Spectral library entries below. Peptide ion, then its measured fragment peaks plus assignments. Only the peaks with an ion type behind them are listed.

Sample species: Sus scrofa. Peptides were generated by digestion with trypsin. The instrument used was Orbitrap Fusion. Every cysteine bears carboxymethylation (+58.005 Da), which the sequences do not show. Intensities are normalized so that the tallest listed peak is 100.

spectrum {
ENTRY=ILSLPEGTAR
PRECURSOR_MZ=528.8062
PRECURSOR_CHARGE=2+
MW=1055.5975
moz 630.321, ab 100, ion y6
moz 830.435, ab 88, ion y8
moz 199.180, ab 45, ion a2
moz 296.197, ab 26, ion b3-H2O
moz 227.175, ab 23, ion b2
moz 314.208, ab 17, ion b3
moz 315.664, ab 16, ion y6^2
moz 201.123, ab 13, ion int. LS
moz 743.403, ab 10, ion y7
moz 404.225, ab 9, ion y4
moz 173.128, ab 9, ion int. LS-CO
moz 943.518, ab 9, ion y9
moz 520.293, ab 7, ion p-NH3^2
moz 409.282, ab 6, ion b4-H2O
moz 175.119, ab 4, ion y1
moz 372.204, ab 3, ion y7^2
moz 533.270, ab 2, ion y5
moz 102.055, ab 2, ion immonium E
}
ID confidence: almost certain

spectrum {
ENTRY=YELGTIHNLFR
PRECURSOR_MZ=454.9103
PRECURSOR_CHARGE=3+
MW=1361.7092
moz 136.075, ab 100, ion immonium Y
moz 686.372, ab 55, ion y5
moz 265.118, ab 50, ion a2
moz 549.314, ab 35, ion y4
moz 343.690, ab 30, ion y5^2
moz 479.267, ab 27, ion y8^2
moz 535.809, ab 24, ion y9^2
moz 293.113, ab 20, ion b2
moz 799.456, ab 16, ion y6
moz 957.522, ab 14, ion y8
moz 591.325, ab 12, ion y10-H2O^2
moz 400.233, ab 9, ion y6^2
moz 435.271, ab 9, ion y3
moz 215.139, ab 9, ion int. TI
moz 175.119, ab 8, ion y1
moz 322.187, ab 8, ion y2
moz 254.150, ab 7, ion int. LGT-H2O
moz 470.761, ab 7, ion y8-H2O^2 isotope
moz 272.161, ab 7, ion int. LGT
moz 450.756, ab 7, ion y7^2
moz 526.805, ab 6, ion y9-H2O^2
moz 470.263, ab 6, ion y8-H2O^2
moz 441.752, ab 6, ion y7-H2O^2
moz 900.498, ab 5, ion y7
moz 532.292, ab 3, ion y4-NH3
moz 197.129, ab 3, ion int. TI-H2O
moz 187.144, ab 3, ion int. TI-CO
moz 225.122, ab 2, ion int. EL-H2O
moz 131.081, ab 2, ion int. GT-CO
moz 669.348, ab 2, ion y5-NH3
moz 305.159, ab 2, ion y2-NH3
moz 171.113, ab 2, ion int. LG
moz 251.150, ab 2, ion int. IH
moz 120.080, ab 2, ion immonium F
moz 600.330, ab 2, ion y10^2
moz 243.133, ab 2, ion int. EL
moz 252.109, ab 2, ion int. HN
moz 335.177, ab 2, ion y5-NH3^2
moz 159.075, ab 2, ion int. GT
moz 228.133, ab 2, ion int. NL
}
ID confidence: almost certain

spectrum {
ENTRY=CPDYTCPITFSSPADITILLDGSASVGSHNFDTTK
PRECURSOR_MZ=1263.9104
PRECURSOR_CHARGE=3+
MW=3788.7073
moz 1496.768, ab 100, ion y29^2 isotope
moz 1006.475, ab 68, ion y9
moz 1407.670, ab 63, ion y14
moz 1522.697, ab 61, ion y15
moz 1192.576, ab 59, ion y11
moz 799.238, ab 57, ion b6
moz 1748.865, ab 50, ion y17
moz 374.107, ab 49, ion b3
moz 1496.277, ab 48, ion y29^2
moz 1635.784, ab 47, ion y16
moz 781.229, ab 41, ion b6-H2O
moz 1267.637, ab 40, ion y25^2 isotope
moz 1431.560, ab 39, ion b12
moz 1009.375, ab 38, ion b8
moz 620.213, ab 35, ion b5-H2O
moz 1105.540, ab 34, ion y10
moz 638.223, ab 33, ion b5
moz 1180.107, ab 33, ion y23^2
moz 537.172, ab 32, ion b4
moz 356.096, ab 30, ion b3-H2O
moz 1391.200, ab 29, ion y27^2
moz 1487.751, ab 27, ion y29-NH3^2
moz 1340.674, ab 25, ion y26^2
moz 509.174, ab 24, ion a4
moz 704.335, ab 24, ion y14^2
moz 1267.140, ab 22, ion y25^2
moz 862.417, ab 22, ion y7
moz 725.358, ab 22, ion y6
moz 1257.507, ab 21, ion b10
moz 349.213, ab 19, ion y3
moz 1110.433, ab 18, ion b9
moz 1627.325, ab 18, ion y31^2
moz 1576.786, ab 18, ion y30^2
moz 1350.634, ab 18, ion y13
moz 284.126, ab 18, ion int. PAD
moz 818.397, ab 17, ion y16^2
moz 1092.423, ab 16, ion b9-H2O
moz 376.157, ab 16, ion int. PDY
moz 1344.512, ab 16, ion b11
moz 464.240, ab 15, ion y4
}
ID confidence: almost certain